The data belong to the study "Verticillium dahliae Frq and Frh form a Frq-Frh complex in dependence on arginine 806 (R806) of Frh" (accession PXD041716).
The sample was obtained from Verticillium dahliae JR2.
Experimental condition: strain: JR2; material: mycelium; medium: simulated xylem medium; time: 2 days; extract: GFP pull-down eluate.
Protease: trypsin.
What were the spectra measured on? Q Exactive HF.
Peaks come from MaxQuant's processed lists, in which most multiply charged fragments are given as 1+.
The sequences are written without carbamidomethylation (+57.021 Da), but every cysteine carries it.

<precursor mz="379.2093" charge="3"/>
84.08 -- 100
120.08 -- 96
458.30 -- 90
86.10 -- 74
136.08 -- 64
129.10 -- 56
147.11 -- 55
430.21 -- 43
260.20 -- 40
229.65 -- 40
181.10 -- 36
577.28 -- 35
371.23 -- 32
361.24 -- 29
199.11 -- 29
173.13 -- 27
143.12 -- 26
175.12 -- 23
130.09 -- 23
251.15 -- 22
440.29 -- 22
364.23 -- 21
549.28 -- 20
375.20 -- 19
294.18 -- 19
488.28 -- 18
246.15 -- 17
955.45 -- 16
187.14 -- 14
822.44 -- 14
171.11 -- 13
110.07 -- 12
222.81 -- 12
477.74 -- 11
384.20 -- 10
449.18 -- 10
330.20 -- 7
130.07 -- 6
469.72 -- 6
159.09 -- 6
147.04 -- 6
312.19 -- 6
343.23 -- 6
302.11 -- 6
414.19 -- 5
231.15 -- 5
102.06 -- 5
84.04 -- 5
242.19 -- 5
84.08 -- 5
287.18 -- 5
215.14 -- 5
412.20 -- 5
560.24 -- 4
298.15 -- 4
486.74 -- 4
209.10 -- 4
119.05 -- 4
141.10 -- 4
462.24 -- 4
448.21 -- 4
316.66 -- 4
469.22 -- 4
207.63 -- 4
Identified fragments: y1+ +K at 147.11 | y2+ +L at 260.20 | y3+ +T at 361.24 | y4+ +P at 458.30 | y4++ at 229.65 | b3+ +KWD at 430.21 | b4+ +F at 577.28 | y1-H2O+ at 129.10 | y1-NH3+ at 130.09 | y2-H2O+ at 242.19 | y3-H2O+ at 343.23 | y4-H2O+ at 440.29 | b2-NH3+ at 298.15 | b3-H2O+ at 412.20 | b8-NH3++ at 486.74 | a2+ at 287.18 | a4+ at 549.28 | internal TP-CO at 171.11 | internal TP-H2O at 181.10 | internal TL-CO at 187.14 | internal TP at 199.11 | internal TL at 215.14 | internal PTL-H2O at 294.18 | internal WD at 302.11 | internal PTL at 312.19 | K-NH3 immonium at 84.08 | L/I immonium at 86.10 | F immonium at 120.08 | W immonium at 159.09
Proposed peptide: KWDFTPTLK
Probability: 99%
Other contenders: n/a
Formula: C55H82N12O14
Calculated monoisotopic mass: 1134.6073 Da
Share of listed intensity explained: 67%
Bonds covered: 6 of 8
Observed mass: 1134.606 Da
Order not shown by the fragments: K1-D3